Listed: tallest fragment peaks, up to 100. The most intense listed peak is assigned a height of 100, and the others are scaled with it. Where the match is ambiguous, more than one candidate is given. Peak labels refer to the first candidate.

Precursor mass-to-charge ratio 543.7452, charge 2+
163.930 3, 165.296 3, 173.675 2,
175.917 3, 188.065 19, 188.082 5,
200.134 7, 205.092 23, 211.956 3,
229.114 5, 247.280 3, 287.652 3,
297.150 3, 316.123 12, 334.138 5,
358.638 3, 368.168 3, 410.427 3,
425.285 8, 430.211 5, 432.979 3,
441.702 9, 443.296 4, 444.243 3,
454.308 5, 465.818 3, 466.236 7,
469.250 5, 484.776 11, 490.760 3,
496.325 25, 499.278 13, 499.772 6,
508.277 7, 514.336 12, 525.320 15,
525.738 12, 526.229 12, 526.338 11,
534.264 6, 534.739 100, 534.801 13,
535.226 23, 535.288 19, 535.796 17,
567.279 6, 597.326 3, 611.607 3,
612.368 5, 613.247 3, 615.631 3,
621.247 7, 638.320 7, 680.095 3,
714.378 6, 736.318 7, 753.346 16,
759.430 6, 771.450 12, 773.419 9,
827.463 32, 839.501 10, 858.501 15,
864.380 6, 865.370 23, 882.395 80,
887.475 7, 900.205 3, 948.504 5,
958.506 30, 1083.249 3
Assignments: 205.092 = y1+, 316.123 = y2-H2O+, 334.138 = y2+, 368.168 = b7-H2O++, 441.702 = b8++, 466.236 = b4+, 534.739 = parent-H2O++, 535.226 = parent-NH3++, 567.279 = b5+, 621.247 = y5+, 638.320 = b6+, 736.318 = b7-NH3+, 753.346 = b7+, 864.380 = b8-H2O+, 865.370 = b8-NH3+, 882.395 = b8+
ID: QTHVTADEW
Estimated probability: 0.99
Mods: none | Formula: C47H67N13O17 | Mass error: -1.8 ppm | Bond coverage: 5 of 8 | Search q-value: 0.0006 | Observed mass: 1085.476 Da | Residues whose order the peaks leave open: Q1-V4

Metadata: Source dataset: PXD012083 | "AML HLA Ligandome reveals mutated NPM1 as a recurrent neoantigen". Species of origin: Homo sapiens. Experimental condition: material: peripheral blood mononuclear cells; clinical group: acute myeloid leukemia; extract: HLA-bound peptides (immunoprecipitation). Which protease was used? None; the peptides were measured undigested. MS/MS fragmentation: CID.